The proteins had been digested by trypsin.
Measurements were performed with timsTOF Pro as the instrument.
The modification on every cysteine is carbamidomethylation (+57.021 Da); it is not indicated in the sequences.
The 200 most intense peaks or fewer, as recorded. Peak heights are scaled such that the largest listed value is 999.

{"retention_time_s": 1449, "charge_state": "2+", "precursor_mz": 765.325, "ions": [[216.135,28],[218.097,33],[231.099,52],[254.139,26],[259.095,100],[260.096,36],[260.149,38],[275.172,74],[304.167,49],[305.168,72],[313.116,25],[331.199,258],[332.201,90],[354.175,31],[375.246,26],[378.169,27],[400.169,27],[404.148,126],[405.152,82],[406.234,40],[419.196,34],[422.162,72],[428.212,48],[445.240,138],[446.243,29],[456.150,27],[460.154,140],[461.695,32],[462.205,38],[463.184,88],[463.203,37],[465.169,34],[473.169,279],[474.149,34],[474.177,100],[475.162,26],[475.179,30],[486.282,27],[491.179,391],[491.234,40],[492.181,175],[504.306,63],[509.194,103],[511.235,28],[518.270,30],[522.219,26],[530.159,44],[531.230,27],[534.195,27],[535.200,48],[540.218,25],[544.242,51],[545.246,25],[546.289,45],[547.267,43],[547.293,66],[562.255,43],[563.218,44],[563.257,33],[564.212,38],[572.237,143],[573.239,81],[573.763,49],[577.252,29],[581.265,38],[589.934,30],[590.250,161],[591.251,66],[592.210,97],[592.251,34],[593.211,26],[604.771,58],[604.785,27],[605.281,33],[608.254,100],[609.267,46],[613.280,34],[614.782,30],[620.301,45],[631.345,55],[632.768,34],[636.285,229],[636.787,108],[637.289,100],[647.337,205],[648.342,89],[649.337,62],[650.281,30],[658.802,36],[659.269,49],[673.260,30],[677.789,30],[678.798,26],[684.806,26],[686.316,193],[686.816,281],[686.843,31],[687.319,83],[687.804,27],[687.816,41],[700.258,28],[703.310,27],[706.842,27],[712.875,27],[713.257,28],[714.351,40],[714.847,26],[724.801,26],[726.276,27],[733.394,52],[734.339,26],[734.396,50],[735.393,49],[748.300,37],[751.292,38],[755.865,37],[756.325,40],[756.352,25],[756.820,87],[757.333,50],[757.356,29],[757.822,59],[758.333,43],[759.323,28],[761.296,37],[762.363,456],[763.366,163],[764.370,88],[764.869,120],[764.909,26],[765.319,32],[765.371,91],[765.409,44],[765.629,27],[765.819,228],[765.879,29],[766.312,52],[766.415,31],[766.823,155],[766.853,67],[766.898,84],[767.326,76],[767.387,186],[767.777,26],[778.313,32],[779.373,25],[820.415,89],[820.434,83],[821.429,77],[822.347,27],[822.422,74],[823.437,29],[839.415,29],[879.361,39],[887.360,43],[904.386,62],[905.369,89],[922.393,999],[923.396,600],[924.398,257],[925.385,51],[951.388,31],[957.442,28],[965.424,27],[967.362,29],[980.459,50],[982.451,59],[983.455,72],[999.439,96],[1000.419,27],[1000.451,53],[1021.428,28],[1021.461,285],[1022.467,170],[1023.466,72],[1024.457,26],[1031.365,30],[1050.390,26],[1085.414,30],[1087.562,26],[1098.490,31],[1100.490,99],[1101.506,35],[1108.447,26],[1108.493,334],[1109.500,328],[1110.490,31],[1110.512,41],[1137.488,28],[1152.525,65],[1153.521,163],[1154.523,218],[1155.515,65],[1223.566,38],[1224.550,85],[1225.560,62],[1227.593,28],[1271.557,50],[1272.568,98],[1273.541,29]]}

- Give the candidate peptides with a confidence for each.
  EEYSVCDTTNPSK - very high

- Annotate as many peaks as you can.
    216.135 y2-H2O
  231.099 a2
  259.095 b2
  260.096 b2 M+1
  331.199 y3
  332.201 y3 M+1
  404.148 b3-H2O
  422.162 b3
  428.212 y4-NH3
  445.240 y4
  446.243 y4 M+1
  461.695 y8^2
  491.179 b4-H2O
  492.181 b4-H2O M+1
  509.194 b4
  511.235 y9^2
  546.289 y5
  590.250 b5-H2O
  591.251 b5-H2O M+1
  592.251 b5-H2O M+2
  608.254 b5
  636.285 y11^2
  636.787 y11^2 M+1
  637.289 y11^2 M+2
  647.337 y6
  648.342 y6 M+1
  756.325 parent-H2O^2
  756.820 parent-NH3^2
  762.363 y7
  763.366 y7 M+1
  764.370 y7 M+2
  904.386 y8-H2O
  905.369 y8-NH3
  922.393 y8
  923.396 y8 M+1
  924.398 y8 M+2
  1021.461 y9
  1022.467 y9 M+1
  1023.466 y9 M+2
  1085.414 b9
  1108.493 y10
  1109.500 y10 M+1
  1110.512 y10 M+2
  1271.557 y11

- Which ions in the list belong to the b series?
  b2, b3, b4, b5 and b9.